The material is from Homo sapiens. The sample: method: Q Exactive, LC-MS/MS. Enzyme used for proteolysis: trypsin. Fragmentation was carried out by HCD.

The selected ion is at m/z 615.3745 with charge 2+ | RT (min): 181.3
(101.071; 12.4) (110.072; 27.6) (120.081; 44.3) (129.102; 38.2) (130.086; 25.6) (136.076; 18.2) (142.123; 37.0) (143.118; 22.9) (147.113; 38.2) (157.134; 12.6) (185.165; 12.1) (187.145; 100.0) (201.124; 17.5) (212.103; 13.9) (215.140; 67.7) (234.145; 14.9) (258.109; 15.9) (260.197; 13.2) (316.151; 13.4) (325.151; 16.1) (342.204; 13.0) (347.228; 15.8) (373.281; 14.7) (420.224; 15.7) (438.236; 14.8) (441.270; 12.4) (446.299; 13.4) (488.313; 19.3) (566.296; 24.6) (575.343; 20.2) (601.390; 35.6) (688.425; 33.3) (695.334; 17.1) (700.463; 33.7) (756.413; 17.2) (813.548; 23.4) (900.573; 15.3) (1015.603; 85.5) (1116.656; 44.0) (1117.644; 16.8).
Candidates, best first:
#1 ITN(deam)SLVLDIIK, probability 99%
PTMs: deamidation on N3 | Formula: C56H100N12O18 | Precursor mass error: +5.4 ppm | Bonds covered: 10 of 10 | Protein match: O-phosphoseryl-tRNA(Sec) selenium transferase (SEPSECS, Q9HD40) | Position in protein: 117-127 | Organism: Homo sapiens | Precursor neutral mass: 1228.734 Da
Ion assignments: [(129.102, "y1-H2O"), (130.086, "y1-NH3"), (147.113, "y1"), (187.145, "a2"), (201.124, "internal SL"), (215.140, "b2"), (260.197, "y2"), (316.151, "internal N(deam)SL"), (342.204, "internal LDI"), (373.281, "y3"), (441.270, "internal LVLD"), (488.313, "y4"), (601.390, "y5"), (700.463, "y6"), (813.548, "y7"), (900.573, "y8"), (1015.603, "y9"), (1116.656, "y10")]